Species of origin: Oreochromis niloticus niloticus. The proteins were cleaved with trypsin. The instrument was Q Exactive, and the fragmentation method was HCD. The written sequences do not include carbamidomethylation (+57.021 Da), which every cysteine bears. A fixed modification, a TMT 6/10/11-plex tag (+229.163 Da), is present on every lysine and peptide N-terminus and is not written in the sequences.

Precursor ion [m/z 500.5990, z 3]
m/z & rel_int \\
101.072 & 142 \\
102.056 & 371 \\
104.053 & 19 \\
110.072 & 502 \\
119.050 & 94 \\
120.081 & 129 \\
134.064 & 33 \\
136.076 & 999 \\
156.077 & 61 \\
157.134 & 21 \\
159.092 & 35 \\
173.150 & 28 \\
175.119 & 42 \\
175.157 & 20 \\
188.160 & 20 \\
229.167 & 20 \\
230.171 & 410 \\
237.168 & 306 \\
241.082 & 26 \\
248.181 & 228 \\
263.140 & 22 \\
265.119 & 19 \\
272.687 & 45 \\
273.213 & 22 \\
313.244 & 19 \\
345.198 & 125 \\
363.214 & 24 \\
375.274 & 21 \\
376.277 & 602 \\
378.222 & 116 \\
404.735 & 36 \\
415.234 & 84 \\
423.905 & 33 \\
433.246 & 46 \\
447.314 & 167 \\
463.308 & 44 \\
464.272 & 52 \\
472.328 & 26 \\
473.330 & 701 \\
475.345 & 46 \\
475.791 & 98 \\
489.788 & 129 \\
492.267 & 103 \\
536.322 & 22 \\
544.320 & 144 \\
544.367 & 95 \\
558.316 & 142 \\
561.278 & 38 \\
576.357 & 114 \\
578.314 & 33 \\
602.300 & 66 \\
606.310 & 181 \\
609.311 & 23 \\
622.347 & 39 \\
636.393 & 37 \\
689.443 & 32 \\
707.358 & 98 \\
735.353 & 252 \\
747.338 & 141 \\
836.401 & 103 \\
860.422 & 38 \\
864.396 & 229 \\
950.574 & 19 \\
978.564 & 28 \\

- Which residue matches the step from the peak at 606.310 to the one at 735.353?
  The two peaks differ by 129.043; this matches glutamate (E), residue mass 129.043.

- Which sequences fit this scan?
  DFNEEYPK
How sure: high, 99%

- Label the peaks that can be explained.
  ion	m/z
immonium E	102.056
immonium F	120.081
immonium Y	136.076
whole tag	230.171
y2++	237.168
b1+	345.198
y1+	376.277
a2+	464.272
y2+	473.330
b2+	492.267
a3+	578.314
b3+	606.310
y3+	636.393
a4+	707.358
b4+	735.353
a5+	836.401
b5+	864.396

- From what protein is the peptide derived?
  Scaffold protein ILK (ILK, A0A669E3A5), residues 242 to 249.